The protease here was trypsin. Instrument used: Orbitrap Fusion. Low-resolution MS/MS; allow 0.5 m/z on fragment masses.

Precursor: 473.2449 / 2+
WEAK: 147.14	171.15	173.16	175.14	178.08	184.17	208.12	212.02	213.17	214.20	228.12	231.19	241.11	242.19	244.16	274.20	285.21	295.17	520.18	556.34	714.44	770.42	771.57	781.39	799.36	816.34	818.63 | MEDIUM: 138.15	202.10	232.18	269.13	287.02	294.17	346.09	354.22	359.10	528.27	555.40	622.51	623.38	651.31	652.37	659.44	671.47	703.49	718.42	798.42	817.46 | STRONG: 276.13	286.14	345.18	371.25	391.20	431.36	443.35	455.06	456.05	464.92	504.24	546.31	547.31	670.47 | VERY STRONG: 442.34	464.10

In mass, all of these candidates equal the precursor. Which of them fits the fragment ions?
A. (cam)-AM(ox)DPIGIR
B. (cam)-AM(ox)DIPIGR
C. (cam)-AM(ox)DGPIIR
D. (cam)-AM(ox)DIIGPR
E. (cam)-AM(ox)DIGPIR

Candidate B: (cam)-AM(ox)DIPIGR.

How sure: highly likely, 90%
Fragment assignments: 175.14: y1, 214.20: y2-H2O, 232.18: y2, 276.13: b2, 345.18: y3, 391.20: b3, 442.34: y4, 443.35: y4 13C, 464.10: p-H2O++, 504.24: b4, 555.40: y5, 556.34: y5 13C, 670.47: y6, 671.47: y6 13C, 714.44: b6, 817.46: y7, 818.63: y7 13C